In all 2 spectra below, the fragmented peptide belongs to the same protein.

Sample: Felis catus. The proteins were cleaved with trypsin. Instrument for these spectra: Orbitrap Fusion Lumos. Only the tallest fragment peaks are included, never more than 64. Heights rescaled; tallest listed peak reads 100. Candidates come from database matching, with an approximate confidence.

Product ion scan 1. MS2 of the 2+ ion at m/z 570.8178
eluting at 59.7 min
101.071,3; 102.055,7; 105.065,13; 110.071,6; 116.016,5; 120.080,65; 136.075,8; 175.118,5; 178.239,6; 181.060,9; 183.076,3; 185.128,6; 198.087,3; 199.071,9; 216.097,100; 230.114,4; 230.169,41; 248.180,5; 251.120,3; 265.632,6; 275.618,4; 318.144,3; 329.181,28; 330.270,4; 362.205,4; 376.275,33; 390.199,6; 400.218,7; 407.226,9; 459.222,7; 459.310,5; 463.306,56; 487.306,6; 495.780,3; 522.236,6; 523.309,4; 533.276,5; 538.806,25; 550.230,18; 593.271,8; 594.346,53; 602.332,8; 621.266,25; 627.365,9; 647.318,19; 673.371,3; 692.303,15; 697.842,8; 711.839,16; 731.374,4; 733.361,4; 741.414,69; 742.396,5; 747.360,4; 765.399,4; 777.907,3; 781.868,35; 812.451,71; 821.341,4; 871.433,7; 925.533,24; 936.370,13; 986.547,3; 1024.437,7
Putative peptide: SQIAFMSK[TMT6plex]
Chance of being right: 99%
What each peak is:
mz,ion
216.097,b(2)
812.451,y(5)
741.414,y(4)
120.080,imm(F)
463.306,y(2)
594.346,y(3)
230.169,intact tag
376.275,y(1)
329.181,b(3)
925.533,y(6)
199.071,b(2)-NH3
400.218,b(4)
185.128,internal-IA
362.205,y(4)-H2O 2+
198.087,b(2)-H2O
101.071,imm(Q)

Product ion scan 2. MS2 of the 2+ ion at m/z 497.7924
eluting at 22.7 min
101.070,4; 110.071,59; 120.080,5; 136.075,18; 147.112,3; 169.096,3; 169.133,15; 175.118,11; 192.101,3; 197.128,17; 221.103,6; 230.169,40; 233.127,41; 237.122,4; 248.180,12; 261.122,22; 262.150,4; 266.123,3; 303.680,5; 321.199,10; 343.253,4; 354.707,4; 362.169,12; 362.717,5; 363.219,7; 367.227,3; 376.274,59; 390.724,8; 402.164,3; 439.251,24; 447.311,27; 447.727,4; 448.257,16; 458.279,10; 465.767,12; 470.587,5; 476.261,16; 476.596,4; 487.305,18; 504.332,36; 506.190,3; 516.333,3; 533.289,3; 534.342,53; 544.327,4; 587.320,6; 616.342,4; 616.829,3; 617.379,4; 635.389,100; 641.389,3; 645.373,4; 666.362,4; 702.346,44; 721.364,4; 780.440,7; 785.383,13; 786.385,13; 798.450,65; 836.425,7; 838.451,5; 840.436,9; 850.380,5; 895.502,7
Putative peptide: VPYTSAK[TMT6plex]
Chance of being right: 99%
What each peak is:
mz,ion
635.389,y(4)
798.450,y(5)
376.274,y(1)
534.342,y(3)
233.127,internal-PY-CO
230.169,intact tag
447.311,y(2)
439.251,y(6)-H2O 2+
261.122,internal-PY
136.075,imm(Y)
197.128,b(2)
448.257,y(6) 2+
169.133,a(2)
362.169,internal-PYT
390.724,y(5)-H2O 2+
780.440,y(5)-H2O
895.502,y(6)
617.379,y(4)-H2O
516.333,y(3)-H2O

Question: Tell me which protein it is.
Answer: Glucosylceramidase beta 3 (gene/pseudogene) (GBA3, A0ABI7ZG03).

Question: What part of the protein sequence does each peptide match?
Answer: SQIAFMSK (270-277), VPYTSAK (448-454).

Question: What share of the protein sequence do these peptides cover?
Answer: Residue count: 15 covered of 469 total (3%).